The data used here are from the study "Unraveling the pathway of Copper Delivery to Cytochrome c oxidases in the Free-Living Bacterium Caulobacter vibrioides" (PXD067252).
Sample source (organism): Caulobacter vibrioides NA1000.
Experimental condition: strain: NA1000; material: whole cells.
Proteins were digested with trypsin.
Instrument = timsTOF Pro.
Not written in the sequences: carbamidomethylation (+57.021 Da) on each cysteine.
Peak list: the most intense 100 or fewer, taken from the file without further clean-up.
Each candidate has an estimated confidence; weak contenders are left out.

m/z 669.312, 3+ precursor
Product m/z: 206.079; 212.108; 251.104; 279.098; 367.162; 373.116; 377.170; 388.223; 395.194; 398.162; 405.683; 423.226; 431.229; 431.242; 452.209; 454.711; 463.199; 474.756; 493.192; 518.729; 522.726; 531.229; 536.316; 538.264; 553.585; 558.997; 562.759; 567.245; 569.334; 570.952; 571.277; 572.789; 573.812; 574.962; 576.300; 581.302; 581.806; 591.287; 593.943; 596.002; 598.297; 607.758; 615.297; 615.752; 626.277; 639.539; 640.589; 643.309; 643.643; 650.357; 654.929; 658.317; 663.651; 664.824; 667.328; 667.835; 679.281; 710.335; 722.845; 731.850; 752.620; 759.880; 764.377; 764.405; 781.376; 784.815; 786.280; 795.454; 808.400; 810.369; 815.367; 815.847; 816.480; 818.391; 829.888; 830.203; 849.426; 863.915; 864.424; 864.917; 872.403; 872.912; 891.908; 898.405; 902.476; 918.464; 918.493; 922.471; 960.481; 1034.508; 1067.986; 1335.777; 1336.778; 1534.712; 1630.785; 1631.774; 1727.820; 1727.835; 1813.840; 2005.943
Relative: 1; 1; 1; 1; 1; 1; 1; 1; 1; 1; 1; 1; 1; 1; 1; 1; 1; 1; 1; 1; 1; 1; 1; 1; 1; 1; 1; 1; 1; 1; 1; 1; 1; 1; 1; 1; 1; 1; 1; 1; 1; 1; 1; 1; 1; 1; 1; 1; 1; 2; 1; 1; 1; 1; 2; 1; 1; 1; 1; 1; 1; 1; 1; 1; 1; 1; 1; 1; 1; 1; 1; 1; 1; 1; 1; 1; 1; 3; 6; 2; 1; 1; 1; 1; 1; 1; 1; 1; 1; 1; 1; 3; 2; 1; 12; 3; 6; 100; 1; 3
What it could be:
  YDPPAEGDKDGPNGGYVVR (prob. 60%)
  something unlisted (prob. 40%)
Fragment assignments: {"251.104": "a2", "279.098": "b2", "395.194": "int PPAE", "431.229": "y8^2", "536.316": "y4", "567.245": "int PPAEGD", "572.789": "y11-17^2", "581.302": "y11^2", "581.806": "y11^2 iso1", "650.357": "y6", "658.317": "y13-18^2", "667.328": "y13^2", "667.835": "y13^2 iso1", "722.845": "y14-18^2", "731.850": "y14^2", "764.405": "y7", "864.424": "y17^2", "1630.785": "y16", "1727.835": "y17"}